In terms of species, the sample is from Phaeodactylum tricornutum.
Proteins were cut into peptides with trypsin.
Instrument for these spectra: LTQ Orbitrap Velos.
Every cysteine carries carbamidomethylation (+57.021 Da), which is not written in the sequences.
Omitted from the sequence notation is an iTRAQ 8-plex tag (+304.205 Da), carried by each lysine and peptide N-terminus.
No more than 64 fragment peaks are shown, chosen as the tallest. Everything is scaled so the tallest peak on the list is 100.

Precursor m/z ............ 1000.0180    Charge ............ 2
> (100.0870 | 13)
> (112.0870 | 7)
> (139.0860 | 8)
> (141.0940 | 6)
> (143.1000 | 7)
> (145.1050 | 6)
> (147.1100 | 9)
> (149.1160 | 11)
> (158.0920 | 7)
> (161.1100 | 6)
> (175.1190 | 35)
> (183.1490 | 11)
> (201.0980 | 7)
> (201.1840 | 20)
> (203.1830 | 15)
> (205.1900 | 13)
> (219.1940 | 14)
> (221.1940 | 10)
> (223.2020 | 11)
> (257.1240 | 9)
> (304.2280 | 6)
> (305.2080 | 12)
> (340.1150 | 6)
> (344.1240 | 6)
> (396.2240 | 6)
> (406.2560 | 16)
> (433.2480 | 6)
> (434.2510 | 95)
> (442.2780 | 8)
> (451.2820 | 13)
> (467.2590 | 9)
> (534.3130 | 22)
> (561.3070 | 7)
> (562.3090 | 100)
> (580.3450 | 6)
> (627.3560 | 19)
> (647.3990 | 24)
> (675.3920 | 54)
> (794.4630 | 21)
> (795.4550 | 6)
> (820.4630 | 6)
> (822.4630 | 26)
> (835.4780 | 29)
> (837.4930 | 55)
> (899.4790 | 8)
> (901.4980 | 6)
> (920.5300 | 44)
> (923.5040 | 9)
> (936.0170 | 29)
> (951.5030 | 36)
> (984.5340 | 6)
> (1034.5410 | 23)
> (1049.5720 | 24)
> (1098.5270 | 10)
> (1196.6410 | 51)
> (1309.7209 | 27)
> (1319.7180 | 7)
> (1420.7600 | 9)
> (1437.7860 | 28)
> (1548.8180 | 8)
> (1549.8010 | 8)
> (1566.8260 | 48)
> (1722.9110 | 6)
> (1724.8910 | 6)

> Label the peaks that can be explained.
112.09 [imm. R-NH3] | 158.09 [y1-NH3] | 175.12 [y1] | 257.12 [int. GGAA] | 305.21 [tag ion] | 396.22 [int. PIGGA] | 406.26 [a1] | 434.25 [b1] | 467.26 [int. PIGGAA] | 534.31 [a2] | 562.31 [b2] | 627.36 [y7-CH4SO] | 647.40 [a3] | 675.39 [b3] | 794.46 [a4] | 822.46 [b4] | 837.49 [y9-CH4SO] | 901.50 [y9] | 923.50 [a5] | 951.50 [b5] | 1034.54 [b6-CH4SO] | 1098.53 [b6]

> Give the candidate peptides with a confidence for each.
EQIFEM(+15.99)PIGGAAIM(+15.99)R
Match probability: 0.99